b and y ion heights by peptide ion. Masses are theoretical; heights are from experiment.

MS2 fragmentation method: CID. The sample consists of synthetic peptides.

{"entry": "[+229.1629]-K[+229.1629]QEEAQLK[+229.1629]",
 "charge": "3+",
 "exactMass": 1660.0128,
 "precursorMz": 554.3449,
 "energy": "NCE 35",
 "peaks": {"245.184": [2, "y2++"], "294.218": [9, "b1++"], "309.213": [2, "y3++"], "344.731": [8, "y4++"], "358.247": [12, "b2++"], "376.276": [69, "y1"], "409.253": [16, "y5++"], "422.768": [49, "b3++"], "473.774": [30, "y6++"], "487.290": [98, "b4++"], "489.360": [44, "y2"], "522.808": [95, "b5++"], "537.803": [83, "y7++"], "587.428": [100, "b1"], "617.418": [29, "y3"], "643.379": [48, "b7++"], "688.456": [44, "y4"], "715.487": [5, "b2"], "817.498": [25, "y5"], "844.529": [4, "b3"], "946.541": [6, "y6"], "973.572": [5, "b4"], "1044.609": [5, "b5"], "1074.599": [4, "y7"], "1172.668": [1, "b6"], "1285.752": [2, "b7"]}}

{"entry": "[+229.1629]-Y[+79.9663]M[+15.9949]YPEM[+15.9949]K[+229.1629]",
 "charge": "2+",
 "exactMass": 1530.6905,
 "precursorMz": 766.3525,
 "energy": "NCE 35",
 "peaks": {"375.207": [8, "y4++"], "376.276": [39, "y1"], "473.200": [32, "b1"], "523.311": [50, "y2"], "530.256": [3, "y6++"], "620.235": [20, "b2"], "652.354": [10, "y3"], "749.406": [100, "y4"], "783.299": [58, "b3"], "880.351": [4, "b4"], "912.470": [18, "y5"], "1009.394": [94, "b5"], "1059.505": [13, "y6"], "1156.429": [26, "b6"]}}

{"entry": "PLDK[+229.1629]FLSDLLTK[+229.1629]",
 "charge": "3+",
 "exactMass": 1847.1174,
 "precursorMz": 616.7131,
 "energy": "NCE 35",
 "peaks": {"211.144": [1, "b2"], "326.171": [8, "b3"], "342.218": [12, "b4++"], "376.276": [38, "y1"], "415.752": [10, "b5++"], "472.294": [34, "b6++"], "477.323": [100, "y2"], "515.810": [17, "b7++"], "573.324": [71, "b8++"], "583.355": [3, "y8++"], "590.407": [59, "y3"], "629.866": [76, "b9++"], "683.429": [8, "b4"], "686.408": [67, "b10++"], "703.492": [13, "y4"], "736.932": [25, "b11++"], "761.984": [2, "y9++"], "818.518": [11, "y5"], "819.498": [15, "y10++"], "830.497": [3, "b5"], "905.551": [23, "y6"], "943.581": [3, "b6"], "1018.635": [3, "y7"], "1030.613": [1, "b7"]}}

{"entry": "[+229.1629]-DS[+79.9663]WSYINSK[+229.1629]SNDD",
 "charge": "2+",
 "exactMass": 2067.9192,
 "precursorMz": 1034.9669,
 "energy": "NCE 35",
 "peaks": {"345.197": [21, "b1"], "512.195": [6, "b2"], "642.817": [2, "y9++"], "686.333": [1, "y10++"], "698.275": [3, "b3"], "779.373": [2, "y11++"], "785.307": [4, "b4"], "807.405": [9, "y5"], "810.397": [7, "b9++"], "853.913": [6, "b10++"], "862.872": [10, "y12++"], "894.437": [19, "y6"], "910.935": [14, "b11++"], "948.370": [11, "b5"], "968.448": [100, "b12++"], "1008.480": [29, "y7"], "1061.454": [10, "b6"], "1121.564": [18, "y8"], "1175.497": [6, "b7"], "1262.529": [2, "b8"], "1284.627": [12, "y9"], "1371.659": [21, "y10"], "1557.738": [22, "y11"], "1706.819": [2, "b10"], "1724.737": [7, "y12"], "1820.862": [1, "b11"]}}

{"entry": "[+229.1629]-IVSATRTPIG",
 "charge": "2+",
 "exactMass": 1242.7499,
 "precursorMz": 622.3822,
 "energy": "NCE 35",
 "peaks": {"286.176": [11, "y3"], "343.254": [52, "b1"], "387.224": [6, "y4"], "429.274": [58, "b6++"], "442.323": [32, "b2"], "451.259": [2, "y9++"], "479.798": [18, "b7++"], "528.324": [12, "b8++"], "529.355": [24, "b3"], "543.325": [6, "y5"], "584.866": [44, "b9++"], "600.392": [100, "b4"], "644.373": [10, "y6"], "701.440": [18, "b5"], "715.410": [14, "y7"], "802.442": [54, "y8"], "857.541": [14, "b6"], "901.510": [90, "y9"], "958.588": [4, "b7"]}}

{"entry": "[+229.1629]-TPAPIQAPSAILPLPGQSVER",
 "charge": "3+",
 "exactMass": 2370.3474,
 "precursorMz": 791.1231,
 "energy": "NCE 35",
 "peaks": {"386.701": [2, "y7++"], "490.262": [1, "y4"], "491.769": [6, "y9++"], "499.308": [5, "b3"], "548.311": [6, "y10++"], "640.372": [14, "y12++"], "709.445": [5, "b5"], "732.414": [8, "y14++"], "767.933": [4, "y15++"], "772.395": [27, "y7"], "837.503": [7, "b6"], "885.479": [2, "y8"], "908.540": [24, "b7"], "937.031": [1, "y18++"], "972.549": [2, "y19++"], "982.532": [100, "y9"], "1095.616": [12, "y10"], "1163.662": [4, "b10"], "1208.700": [4, "y11"], "1276.746": [4, "b11"], "1389.830": [6, "b12"]}}

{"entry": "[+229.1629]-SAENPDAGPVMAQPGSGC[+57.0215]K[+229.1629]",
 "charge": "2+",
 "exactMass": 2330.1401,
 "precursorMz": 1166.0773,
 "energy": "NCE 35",
 "peaks": {"376.276": [2, "y1"], "388.239": [3, "b2"], "517.282": [12, "b3"], "536.306": [2, "y2"], "593.328": [6, "y3"], "631.325": [25, "b4"], "632.323": [5, "y10++"], "680.360": [5, "y4"], "728.378": [4, "b5"], "737.381": [5, "y5"], "834.434": [100, "y6"], "843.405": [65, "b6"], "850.919": [3, "y15++"], "914.442": [22, "b7"], "962.493": [11, "y7"], "971.463": [18, "b8"], "972.461": [5, "y17++"], "1033.530": [16, "y8"], "1068.516": [2, "b9"], "1167.584": [2, "b10"], "1263.639": [1, "y10"], "1298.625": [15, "b11"], "1360.691": [17, "y11"], "1369.662": [17, "b12"], "1417.713": [25, "y12"], "1488.750": [49, "y13"], "1497.720": [52, "b13"], "1603.777": [3, "y14"], "1651.795": [1, "b15"], "1700.830": [24, "y15"], "1738.827": [2, "b16"], "1795.848": [1, "b17"], "1814.873": [7, "y16"], "1955.879": [2, "b18"]}}

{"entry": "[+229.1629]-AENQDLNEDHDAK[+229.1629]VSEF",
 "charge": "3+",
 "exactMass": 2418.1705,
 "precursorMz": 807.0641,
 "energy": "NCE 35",
 "peaks": {"301.207": [4, "b1"], "382.161": [2, "y3"], "430.250": [9, "b2"], "481.229": [2, "y4"], "512.779": [2, "y7++"], "544.293": [17, "b3"], "581.309": [50, "y8++"], "638.822": [19, "y9++"], "672.351": [11, "b4"], "698.321": [33, "b10++"], "703.344": [63, "y10++"], "755.834": [100, "b11++"], "760.365": [17, "y11++"], "787.378": [96, "b5"], "791.353": [35, "b12++"], "816.907": [20, "y12++"], "838.487": [26, "y5"], "874.420": [6, "y13++"], "900.462": [22, "b6"], "909.524": [54, "y6"], "938.450": [2, "y14++"], "969.982": [6, "b13++"], "995.471": [6, "y15++"], "1014.505": [13, "b7"], "1019.516": [4, "b14++"], "1024.551": [44, "y7"], "1059.993": [6, "y16++"], "1063.032": [4, "b15++"], "1127.553": [4, "b16++"], "1143.548": [24, "b8"], "1161.610": [15, "y8"], "1258.575": [44, "b9"], "1276.637": [7, "y9"], "1405.680": [2, "y10"]}}

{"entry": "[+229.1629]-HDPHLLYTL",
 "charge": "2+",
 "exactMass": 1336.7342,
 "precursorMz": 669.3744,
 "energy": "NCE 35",
 "peaks": {"358.688": [5, "b4++"], "367.229": [1, "b1"], "396.213": [2, "y3"], "415.230": [13, "b5++"], "471.772": [27, "b6++"], "482.256": [100, "b2"], "509.297": [1, "y4"], "553.303": [32, "b7++"], "603.827": [21, "b8++"], "622.381": [2, "y5"], "716.368": [4, "b4"], "829.452": [8, "b5"], "856.493": [55, "y7"], "942.536": [8, "b6"]}}

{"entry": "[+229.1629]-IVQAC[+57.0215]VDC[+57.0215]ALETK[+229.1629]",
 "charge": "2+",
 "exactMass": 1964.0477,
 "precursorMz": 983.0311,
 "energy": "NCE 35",
 "peaks": {"343.254": [13, "b1"], "376.276": [10, "y1"], "442.323": [16, "b2"], "477.323": [20, "y2"], "570.381": [22, "b3"], "606.366": [13, "y3"], "641.418": [14, "b4"], "719.450": [12, "y4"], "790.487": [7, "y5"], "801.449": [14, "b5"], "900.517": [12, "b6"], "950.518": [100, "y6"], "1015.544": [42, "b7"], "1065.545": [22, "y7"], "1164.613": [11, "y8"], "1175.575": [6, "b8"], "1246.612": [9, "b9"], "1324.644": [21, "y9"], "1359.696": [12, "b10"], "1395.681": [21, "y10"], "1488.739": [15, "b11"], "1523.740": [11, "y11"], "1589.786": [5, "b12"], "1622.808": [20, "y12"]}}